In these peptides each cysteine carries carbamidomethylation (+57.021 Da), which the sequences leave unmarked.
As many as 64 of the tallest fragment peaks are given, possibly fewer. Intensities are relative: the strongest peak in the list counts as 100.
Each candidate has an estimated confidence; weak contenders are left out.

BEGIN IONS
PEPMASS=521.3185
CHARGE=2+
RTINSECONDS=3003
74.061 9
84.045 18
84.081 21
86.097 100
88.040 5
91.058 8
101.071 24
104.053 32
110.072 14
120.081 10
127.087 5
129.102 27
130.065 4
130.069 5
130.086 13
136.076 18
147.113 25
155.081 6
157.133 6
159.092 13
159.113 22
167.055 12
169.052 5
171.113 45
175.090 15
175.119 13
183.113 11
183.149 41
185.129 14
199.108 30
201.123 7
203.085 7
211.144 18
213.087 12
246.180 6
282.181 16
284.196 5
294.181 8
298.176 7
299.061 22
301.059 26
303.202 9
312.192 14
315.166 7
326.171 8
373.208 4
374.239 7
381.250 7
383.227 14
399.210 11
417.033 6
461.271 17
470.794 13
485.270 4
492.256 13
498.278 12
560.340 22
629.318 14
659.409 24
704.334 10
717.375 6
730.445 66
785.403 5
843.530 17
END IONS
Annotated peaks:
| m/z | ion |
|---|---|
| 147.113 | y1 +K |
| 246.180 | y2 +V |
| 303.202 | y3 +G |
| 374.239 | y4 +A |
| 461.271 | y5 +S |
| 560.340 | y6 +V |
| 659.409 | y7 +V |
| 730.445 | y8 +A |
| 843.530 | y9 +I |
| 470.794 | y10^2 +P |
| 199.108 | b2 +TP |
| 312.192 | b3 +I |
| 383.227 | b4 +A |
| 129.102 | y1-H2O |
| 130.086 | y1-NH3 |
| 294.181 | b3-H2O |
| 74.061 | a1 |
| 171.113 | a2 |
| 284.196 | a3 |
| 157.133 | int IA-CO |
| 183.149 | int PI-CO |
| 185.129 | int IA |
| 211.144 | int PI |
| 282.181 | int PIA |
| 315.166 | int VSAG |
| 381.250 | int PIAV |
| 84.081 | imm(K-NH3) |
| 86.097 | imm(L/I) |
Best candidate: TPIAVVSAGVK
P(correct): 0.99
Modifications: none; Elemental formula: C47H84N12O14; Calculated mass: 1040.6230 Da; Explained intensity: 59%; Bonds covered: 10 of 10

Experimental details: Species of origin: Dicentrarchus labrax. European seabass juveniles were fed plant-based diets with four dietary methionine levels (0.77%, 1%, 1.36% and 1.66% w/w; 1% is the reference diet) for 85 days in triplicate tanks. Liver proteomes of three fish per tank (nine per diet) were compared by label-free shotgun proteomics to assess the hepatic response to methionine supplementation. The sample: material: liver; time: 85 days of feeding. For digestion, trypsin was used. MS used: Q Exactive.